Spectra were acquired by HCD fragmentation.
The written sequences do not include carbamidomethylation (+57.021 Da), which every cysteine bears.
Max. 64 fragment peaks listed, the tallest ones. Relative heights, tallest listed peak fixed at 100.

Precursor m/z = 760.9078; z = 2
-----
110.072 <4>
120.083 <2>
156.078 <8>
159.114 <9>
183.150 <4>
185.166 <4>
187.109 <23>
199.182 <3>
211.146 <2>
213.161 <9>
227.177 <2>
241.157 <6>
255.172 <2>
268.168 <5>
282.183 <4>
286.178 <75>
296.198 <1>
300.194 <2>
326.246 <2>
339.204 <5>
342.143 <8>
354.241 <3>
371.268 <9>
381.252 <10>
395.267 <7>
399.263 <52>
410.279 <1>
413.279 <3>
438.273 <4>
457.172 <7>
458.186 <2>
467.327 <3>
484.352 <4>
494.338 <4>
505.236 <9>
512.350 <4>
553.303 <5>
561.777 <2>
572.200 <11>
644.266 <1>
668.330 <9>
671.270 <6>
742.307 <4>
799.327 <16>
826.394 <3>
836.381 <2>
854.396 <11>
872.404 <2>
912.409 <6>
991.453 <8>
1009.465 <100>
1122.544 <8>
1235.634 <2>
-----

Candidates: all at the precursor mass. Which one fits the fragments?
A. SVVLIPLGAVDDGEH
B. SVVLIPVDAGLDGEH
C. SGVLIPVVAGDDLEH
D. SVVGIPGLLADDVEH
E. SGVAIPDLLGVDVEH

Choice A (SVVLIPLGAVDDGEH). Matched b and y ions stand at 17 for A, 13 for B, 1 for C, 4 for D and 1 for E.

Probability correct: 0.99
Ion assignments:
y1+	156.078
y3+	342.143
y4+	457.172
y5+	572.200
y6+	671.270
y7+	742.307
y8+	799.327
y9+	912.409
y10+	1009.465
y10++	505.236
y11+	1122.544
y11++	561.777
y12+	1235.634
b2+	187.109
b3+	286.178
b4+	399.263
b5+	512.350
y10-H2O+	991.453
b3-H2O+	268.168
b4-H2O+	381.252
b5-H2O+	494.338
a2+	159.114
a4+	371.268
a5+	484.352
internal-IP-CO	183.150
internal-VL-CO	185.166
internal-LI-CO	199.182
internal-IP	211.146
internal-VL	213.161
internal-LI	227.177
internal-VLI	326.246
internal-PLGA	339.204
internal-PLGAV	438.273
internal-PLGAVD	553.303
imm(H)	110.072